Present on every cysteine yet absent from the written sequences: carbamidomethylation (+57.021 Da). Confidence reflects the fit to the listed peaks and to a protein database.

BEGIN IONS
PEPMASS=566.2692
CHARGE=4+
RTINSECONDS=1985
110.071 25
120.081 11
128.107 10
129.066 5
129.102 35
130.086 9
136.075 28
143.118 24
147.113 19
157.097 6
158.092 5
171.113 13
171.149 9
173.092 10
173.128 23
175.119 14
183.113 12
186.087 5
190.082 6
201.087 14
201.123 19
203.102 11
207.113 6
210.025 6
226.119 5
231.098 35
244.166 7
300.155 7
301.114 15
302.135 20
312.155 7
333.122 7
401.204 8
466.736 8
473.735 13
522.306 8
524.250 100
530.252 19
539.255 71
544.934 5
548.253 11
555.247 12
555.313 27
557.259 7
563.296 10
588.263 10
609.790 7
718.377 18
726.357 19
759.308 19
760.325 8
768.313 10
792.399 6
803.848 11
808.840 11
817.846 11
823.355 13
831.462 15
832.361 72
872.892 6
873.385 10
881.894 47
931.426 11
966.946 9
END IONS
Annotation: y(1)-H2O 129.102 | y(1)-NH3 130.086 | y(1) 147.113 | a(2) 173.128 | b(2)-H2O 183.113 | b(2) 201.123 | EAV internal 300.155 | TEA internal 302.135 | b(3)-H2O 312.155 | b(4) 401.204 | y(15)^3 555.247 | y(16)^3 588.263 | y(10)^2 609.790 | y(13)^2 760.325 | y(14)^2 803.848 | y(15)-H2O^2 823.355 | y(15)^2 832.361 | y(16)-H2O^2 872.892 | y(16)-NH3^2 873.385 | y(16)^2 881.894 | y(17)^2 931.426 | y(18)^2 966.946
Putative peptide: VTEAVVGSGEDEDRARDDVDK
Posterior probability: 90%
Lower-ranked matches: -
Modified residues: none; Bond coverage: 9 of 20; Neutral mass: 2261.048 Da

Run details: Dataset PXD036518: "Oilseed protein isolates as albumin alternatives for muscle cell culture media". Alkaline extraction (pH 12.5), acid precipitation (pH 4.5), resolubilization at pH 7.2, 3 kDa ultrafiltration; DTT/IAA, S-trap trypsin digestion; nanoLC C18 100-min gradient, Orbitrap Exploris 480 DDA. The sample: organism: Brassica napus; material: rapeseed protein isolate; extract: alkaline extraction, acid precipitation, soluble at pH 7.2, ultrafiltration 3 kDa. Digestion: trypsin. Tandem mass spectra were obtained on Orbitrap Exploris 480 by means of HCD fragmentation.